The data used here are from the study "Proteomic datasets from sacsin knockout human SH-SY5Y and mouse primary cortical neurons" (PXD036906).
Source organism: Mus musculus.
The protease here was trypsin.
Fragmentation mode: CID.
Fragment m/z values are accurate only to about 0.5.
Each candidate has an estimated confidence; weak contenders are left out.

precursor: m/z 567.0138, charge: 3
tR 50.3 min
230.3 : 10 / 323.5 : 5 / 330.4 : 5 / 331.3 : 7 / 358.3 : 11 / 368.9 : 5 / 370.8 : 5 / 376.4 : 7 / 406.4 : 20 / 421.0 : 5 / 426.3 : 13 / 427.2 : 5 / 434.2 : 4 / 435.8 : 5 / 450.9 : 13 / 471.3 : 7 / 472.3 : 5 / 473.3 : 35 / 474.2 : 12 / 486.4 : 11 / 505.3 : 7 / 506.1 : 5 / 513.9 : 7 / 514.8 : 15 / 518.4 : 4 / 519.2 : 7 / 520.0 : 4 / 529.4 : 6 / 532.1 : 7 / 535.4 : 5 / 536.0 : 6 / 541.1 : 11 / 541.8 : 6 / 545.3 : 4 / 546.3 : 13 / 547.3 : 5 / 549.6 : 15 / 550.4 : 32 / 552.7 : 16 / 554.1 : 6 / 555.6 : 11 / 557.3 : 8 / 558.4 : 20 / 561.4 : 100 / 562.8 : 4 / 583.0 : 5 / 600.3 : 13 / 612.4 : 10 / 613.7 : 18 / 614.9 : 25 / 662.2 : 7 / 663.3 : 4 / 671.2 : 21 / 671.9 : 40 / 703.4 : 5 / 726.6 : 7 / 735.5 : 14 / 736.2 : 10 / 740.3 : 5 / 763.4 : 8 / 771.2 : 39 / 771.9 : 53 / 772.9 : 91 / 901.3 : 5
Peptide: [TMT6plex]-QIEASAAAVRPK[TMT6plex], probability 99%
PTMs: a TMT 6/10/11-plex tag on the N-terminus and a TMT 6/10/11-plex tag on K12
Elemental formula: C69[13C]8H133N19[15N]2O21
Matched intensity: 39%
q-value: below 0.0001
Organism: Mus musculus
Neutral mass: 1698.020 Da
Order taken from the database: Q1-I2, S5-A6, V9-R10
What each peak is:
230.3 : 10 n/a / 323.5 : 5 n/a / 330.4 : 5 n/a / 331.3 : 7 n/a / 358.3 : 11 b1 or y1-H2O / 368.9 : 5 n/a / 370.8 : 5 n/a / 376.4 : 7 y1 / 406.4 : 20 b6-H2O 2+ / 421.0 : 5 n/a / 426.3 : 13 n/a / 427.2 : 5 n/a / 434.2 : 4 n/a / 435.8 : 5 y6 2+ / 450.9 : 13 b7 2+ / 471.3 : 7 n/a / 472.3 : 5 n/a / 473.3 : 35 y2 / 474.2 : 12 y2 isotope / 486.4 : 11 b8 2+ / 505.3 : 7 n/a / 506.1 : 5 n/a / 513.9 : 7 n/a / 514.8 : 15 y8 2+ / 518.4 : 4 n/a / 519.2 : 7 n/a / 520.0 : 4 n/a / 529.4 : 6 n/a / 532.1 : 7 n/a / 535.4 : 5 n/a / 536.0 : 6 n/a / 541.1 : 11 n/a / 541.8 : 6 n/a / 545.3 : 4 n/a / 546.3 : 13 n/a / 547.3 : 5 n/a / 549.6 : 15 n/a / 550.4 : 32 y9 2+ / 552.7 : 16 n/a / 554.1 : 6 n/a / 555.6 : 11 n/a / 557.3 : 8 n/a / 558.4 : 20 n/a / 561.4 : 100 p-H2O 3+ / 562.8 : 4 n/a / 583.0 : 5 n/a / 600.3 : 13 b3 / 612.4 : 10 y3-NH3 / 613.7 : 18 b10 2+ / 614.9 : 25 y10 2+ / 662.2 : 7 n/a / 663.3 : 4 n/a / 671.2 : 21 b4 or y11 2+ / 671.9 : 40 n/a / 703.4 : 5 n/a / 726.6 : 7 n/a / 735.5 : 14 n/a / 736.2 : 10 n/a / 740.3 : 5 n/a / 763.4 : 8 n/a / 771.2 : 39 n/a / 771.9 : 53 n/a / 772.9 : 91 n/a / 901.3 : 5 n/a